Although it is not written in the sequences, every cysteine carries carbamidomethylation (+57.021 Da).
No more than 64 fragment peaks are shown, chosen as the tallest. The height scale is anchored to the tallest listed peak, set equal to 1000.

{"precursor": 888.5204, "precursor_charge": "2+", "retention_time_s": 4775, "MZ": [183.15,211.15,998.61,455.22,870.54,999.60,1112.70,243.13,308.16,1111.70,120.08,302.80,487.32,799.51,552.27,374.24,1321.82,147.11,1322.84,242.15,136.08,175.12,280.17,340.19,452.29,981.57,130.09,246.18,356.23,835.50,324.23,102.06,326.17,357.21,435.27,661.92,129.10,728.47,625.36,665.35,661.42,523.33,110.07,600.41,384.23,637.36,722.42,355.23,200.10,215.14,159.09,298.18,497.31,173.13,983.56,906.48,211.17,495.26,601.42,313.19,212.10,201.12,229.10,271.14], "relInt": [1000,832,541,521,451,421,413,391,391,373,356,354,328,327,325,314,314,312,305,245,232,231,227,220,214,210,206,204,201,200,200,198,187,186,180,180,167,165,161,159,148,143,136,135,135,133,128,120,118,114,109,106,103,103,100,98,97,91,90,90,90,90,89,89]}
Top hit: [-18.0106]-ETLEPLIQAAQLLQVK
Match probability: 75%
Could also be: other (25%)
Precursor neutral mass: 1775.026 Da
Peak identities:
m/z 147.11: y1 +K
m/z 246.18: y2 +V
m/z 374.24: y3 +Q
m/z 487.32: y4 +L
m/z 600.41: y5 +L
m/z 728.47: y6 +Q
m/z 799.51: y7 +A
m/z 870.54: y8 +A
m/z 998.61: y9 +Q
m/z 1111.70: y10 +I
m/z 1321.82: y12 +PL
m/z 661.42: y12++
m/z 326.17: b3 +[-18.0106]-ETL
m/z 455.22: b4 +E
m/z 552.27: b5 +P
m/z 665.35: b6 +L
m/z 129.10: y1-H2O
m/z 130.09: y1-NH3
m/z 356.23: y3-H2O
m/z 357.21: y3-NH3
m/z 981.57: y9-NH3
m/z 308.16: b3-H2O
m/z 298.18: a3
m/z 637.36: a6
m/z 271.14: int QAA
m/z 313.19: int IQA
m/z 324.23: int PLI
m/z 340.19: int LEP
m/z 355.23: int LIQ
m/z 452.29: int PLIQ
m/z 523.33: int PLIQA
m/z 102.06: E immonium
m/z 1112.70: y10 isotope

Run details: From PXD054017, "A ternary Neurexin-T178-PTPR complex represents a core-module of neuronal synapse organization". Organisms in this study: Mus musculus and Rattus norvegicus. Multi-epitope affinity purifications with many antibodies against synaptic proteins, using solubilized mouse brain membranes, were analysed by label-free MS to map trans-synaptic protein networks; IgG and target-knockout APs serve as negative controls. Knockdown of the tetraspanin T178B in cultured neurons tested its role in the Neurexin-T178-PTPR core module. Digest: trypsin. Fragmentation was done with HCD.